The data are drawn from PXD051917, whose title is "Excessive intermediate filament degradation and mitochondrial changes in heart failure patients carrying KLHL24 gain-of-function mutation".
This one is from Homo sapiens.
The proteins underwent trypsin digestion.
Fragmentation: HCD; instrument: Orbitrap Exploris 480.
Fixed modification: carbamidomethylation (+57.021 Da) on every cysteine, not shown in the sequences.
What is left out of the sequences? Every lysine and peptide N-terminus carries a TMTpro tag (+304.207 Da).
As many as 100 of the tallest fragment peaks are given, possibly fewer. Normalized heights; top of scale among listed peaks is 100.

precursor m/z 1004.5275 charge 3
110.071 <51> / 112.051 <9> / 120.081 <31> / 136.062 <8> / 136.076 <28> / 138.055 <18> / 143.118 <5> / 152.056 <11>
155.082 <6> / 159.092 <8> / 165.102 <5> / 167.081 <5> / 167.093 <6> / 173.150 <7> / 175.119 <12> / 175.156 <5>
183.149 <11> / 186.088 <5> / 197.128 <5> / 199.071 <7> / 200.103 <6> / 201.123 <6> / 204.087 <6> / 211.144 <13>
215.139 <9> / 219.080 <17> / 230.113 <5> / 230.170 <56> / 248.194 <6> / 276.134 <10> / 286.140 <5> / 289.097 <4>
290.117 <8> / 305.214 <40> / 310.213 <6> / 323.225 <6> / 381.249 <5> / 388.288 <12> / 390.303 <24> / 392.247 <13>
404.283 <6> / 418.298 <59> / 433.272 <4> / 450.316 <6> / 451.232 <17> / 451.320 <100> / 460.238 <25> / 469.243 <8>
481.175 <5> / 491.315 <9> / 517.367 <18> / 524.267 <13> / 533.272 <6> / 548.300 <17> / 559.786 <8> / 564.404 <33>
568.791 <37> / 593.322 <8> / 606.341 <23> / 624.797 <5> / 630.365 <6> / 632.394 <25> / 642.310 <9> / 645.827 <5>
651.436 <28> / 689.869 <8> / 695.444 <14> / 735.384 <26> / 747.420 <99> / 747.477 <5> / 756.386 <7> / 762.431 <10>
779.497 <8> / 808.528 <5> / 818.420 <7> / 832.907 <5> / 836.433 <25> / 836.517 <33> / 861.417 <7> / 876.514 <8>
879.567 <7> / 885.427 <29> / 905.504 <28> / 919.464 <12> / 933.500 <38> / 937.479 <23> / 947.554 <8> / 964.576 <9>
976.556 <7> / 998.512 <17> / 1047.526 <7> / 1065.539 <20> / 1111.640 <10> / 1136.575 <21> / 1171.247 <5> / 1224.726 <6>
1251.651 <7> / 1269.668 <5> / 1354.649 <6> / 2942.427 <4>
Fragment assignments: 451.320 [y1]; 564.404 [y2]; 695.444 [y3]; 808.528 [y4]; 879.567 [y5]; 392.247 [b1]; 593.322 [b3]; 756.386 [b4]; 885.427 [b5]; 998.512 [b6]; 1269.668 [b9]; 832.907 [b12^2+]; 861.417 [b13^2+]; 1251.651 [b9-H2O]; 110.071 [imm H]; 120.081 [imm F]; 136.076 [imm Y]; 305.214 [tag ion]
Putative IDs:
1. SSNYEIITGHEEGYFTAIMLK, 0.99
Chemical formula: C124[13C]14H213N27[15N]4O41S
Share of listed intensity explained: 27%
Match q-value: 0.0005
Measured neutral mass: 3010.561 Da
Residues whose order the peaks leave open: S2-N3, I7-G9, H10-E12, Y14-T16
Another precursor seems to contribute: SVDETTQAM(ox)AFDGIIFQGQSLK [z=3] - 491.315 [b2]; 606.341 [b3]; 651.436 [y3]; 735.384 [b4]; 779.497 [y4]; 836.433 [b5]; 836.517 [y5]; 937.479 [b6]; 964.576 [y6]; 1065.539 [b7]; 1111.640 [y7]; 1136.575 [b8]; 1224.726 [y8]; 1354.649 [b10]